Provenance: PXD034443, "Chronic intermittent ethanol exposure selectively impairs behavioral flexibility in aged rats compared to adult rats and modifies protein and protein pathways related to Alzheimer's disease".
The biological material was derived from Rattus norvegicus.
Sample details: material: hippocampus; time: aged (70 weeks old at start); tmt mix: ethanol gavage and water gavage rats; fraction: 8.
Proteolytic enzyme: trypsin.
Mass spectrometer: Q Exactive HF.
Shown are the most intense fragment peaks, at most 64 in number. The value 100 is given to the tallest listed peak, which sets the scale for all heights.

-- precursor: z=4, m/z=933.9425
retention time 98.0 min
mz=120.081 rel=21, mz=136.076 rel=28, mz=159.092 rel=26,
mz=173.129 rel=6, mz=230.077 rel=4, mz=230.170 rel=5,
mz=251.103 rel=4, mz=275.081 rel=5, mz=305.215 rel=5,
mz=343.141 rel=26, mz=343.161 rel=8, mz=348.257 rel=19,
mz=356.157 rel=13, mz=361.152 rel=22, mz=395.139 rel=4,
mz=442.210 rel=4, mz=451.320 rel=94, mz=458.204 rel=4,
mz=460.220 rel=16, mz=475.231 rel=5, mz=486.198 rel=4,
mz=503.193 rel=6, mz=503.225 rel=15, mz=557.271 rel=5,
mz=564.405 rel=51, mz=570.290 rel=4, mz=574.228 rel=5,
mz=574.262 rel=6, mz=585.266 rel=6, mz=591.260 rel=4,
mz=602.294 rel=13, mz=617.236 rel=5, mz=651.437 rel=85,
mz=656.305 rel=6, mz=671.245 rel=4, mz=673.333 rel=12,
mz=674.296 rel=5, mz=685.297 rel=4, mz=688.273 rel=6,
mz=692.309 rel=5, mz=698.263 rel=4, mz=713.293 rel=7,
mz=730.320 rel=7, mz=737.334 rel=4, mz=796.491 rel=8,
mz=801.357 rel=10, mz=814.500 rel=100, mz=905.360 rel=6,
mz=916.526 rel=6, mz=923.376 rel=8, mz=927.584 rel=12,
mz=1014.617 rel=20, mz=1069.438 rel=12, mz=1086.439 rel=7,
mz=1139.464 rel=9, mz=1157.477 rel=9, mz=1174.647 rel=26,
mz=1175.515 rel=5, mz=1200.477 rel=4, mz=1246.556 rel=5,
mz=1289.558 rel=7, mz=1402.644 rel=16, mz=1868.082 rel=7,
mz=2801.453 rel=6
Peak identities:
451.320	y(1) +K(tmtpro)
564.405	y(2) +L
651.437	y(3) +S
814.500	y(4) +Y
927.584	y(5) +I
1014.617	y(6) +S
1174.647	y(7) +C(cam)
361.152	b(3) +SSW
460.220	b(4) +V
591.260	b(5) +M
692.309	b(6) +T
923.376	b(8) +C(cam)A
1086.439	b(9) +Y
1157.477	b(10) +A
796.491	y(4)-H2O
343.141	b(3)-H2O
442.210	b(4)-H2O
674.296	b(6)-H2O
905.360	b(8)-H2O
1139.464	b(10)-H2O
230.077	DN internal
251.103	YS internal
275.081	C(cam)GG internal
343.161	LDN internal
356.157	PSGN internal
395.139	C(cam)AY internal
503.193	DNIC(cam) internal
503.225	PSGNF internal
602.294	PSGNFV internal
120.081	Imm-F
136.076	Imm-Y
159.092	Imm-W
305.215	intact tag
Shortlist:
1) SSWVMTC(cam)AYAPSGNFVAC(cam)GGLDNIC(cam)SIYSLK(tmtpro) (prob. 90%)
Modified residues: carbamidomethylation on C7, carbamidomethylation on C18, carbamidomethylation on C25 and a TMTpro tag on K31 | Molecular formula: C157[13C]7H251N39[15N]2O50S4 | Error: -0.2 ppm | Residues the ladder does not order: S1-W3, C7-A8, P11-I24